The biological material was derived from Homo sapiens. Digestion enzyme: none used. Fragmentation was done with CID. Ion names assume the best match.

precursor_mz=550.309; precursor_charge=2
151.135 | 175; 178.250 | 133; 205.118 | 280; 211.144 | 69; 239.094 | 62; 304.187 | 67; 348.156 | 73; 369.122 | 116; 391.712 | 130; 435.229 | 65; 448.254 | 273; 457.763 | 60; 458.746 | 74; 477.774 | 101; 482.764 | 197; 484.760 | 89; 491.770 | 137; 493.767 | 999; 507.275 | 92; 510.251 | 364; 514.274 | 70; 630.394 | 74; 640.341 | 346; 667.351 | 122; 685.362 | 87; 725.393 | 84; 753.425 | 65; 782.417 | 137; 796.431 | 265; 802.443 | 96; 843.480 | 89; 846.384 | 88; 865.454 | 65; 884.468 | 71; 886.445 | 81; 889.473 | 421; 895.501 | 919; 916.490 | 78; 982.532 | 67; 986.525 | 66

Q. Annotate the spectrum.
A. {"y10 2+": 493.767, "b9": 895.501, "y9": 889.473, "y2": 205.118, "b9 2+": 448.254, "b8": 796.431, "b10-H2O 2+": 482.764, "b10 2+": 491.770, "y8": 802.443, "y10-H2O 2+": 484.760, "b7": 725.393, "y6": 630.394, "b2": 211.144, "y3": 304.187, "b10": 982.532, "y10": 986.525}

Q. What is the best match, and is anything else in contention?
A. LPSGDRVAVSV
Probability: 99%

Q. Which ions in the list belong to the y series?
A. y2, y3, y6, y8, y9 and y10.